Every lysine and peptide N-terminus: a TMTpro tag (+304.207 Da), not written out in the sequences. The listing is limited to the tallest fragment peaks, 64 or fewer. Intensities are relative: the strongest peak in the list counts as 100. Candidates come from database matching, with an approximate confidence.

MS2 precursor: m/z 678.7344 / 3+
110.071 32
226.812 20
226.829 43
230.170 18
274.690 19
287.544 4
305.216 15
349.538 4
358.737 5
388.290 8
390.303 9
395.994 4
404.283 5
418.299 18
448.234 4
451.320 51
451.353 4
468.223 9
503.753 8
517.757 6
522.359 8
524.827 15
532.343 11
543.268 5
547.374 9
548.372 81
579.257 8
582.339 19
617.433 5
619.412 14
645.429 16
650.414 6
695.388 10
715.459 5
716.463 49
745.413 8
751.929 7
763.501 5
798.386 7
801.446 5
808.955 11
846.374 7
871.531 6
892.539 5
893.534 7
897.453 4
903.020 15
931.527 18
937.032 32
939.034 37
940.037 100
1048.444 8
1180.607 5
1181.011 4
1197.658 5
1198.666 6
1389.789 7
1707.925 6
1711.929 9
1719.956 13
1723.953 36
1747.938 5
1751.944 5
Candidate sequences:
1) INLPEDREIQAK (prob. 99%)
Elemental formula: C77[13C]14H154N20[15N]4O27; Theoretical neutral mass: 2033.1766 Da; Precursor mass error: +2.3 ppm; Source protein: Uncharacterized protein (Bd3239, Q6MIC5); Location: 183-194; Organism: Bdellovibrio bacteriovorus; Order not fixed by the main ion series: P4-E5
Fragment assignments:
305.216: intact tag
390.303: a1
418.299: b1
451.320: y1
522.359: y2
524.827: y6^2
532.343: b2
582.339: y7^2
617.433: a3
645.429: b3
650.414: y3
695.388: y9^2
751.929: y10^2
763.501: y4
808.955: y11^2
871.531: b5
892.539: y5

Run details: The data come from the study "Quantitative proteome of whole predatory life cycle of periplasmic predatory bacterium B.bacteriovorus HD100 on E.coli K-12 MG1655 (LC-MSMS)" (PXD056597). This sample is of Bdellovibrio bacteriovorus HD100 origin. Digestion: trypsin. Instrument used: Orbitrap Fusion Lumos.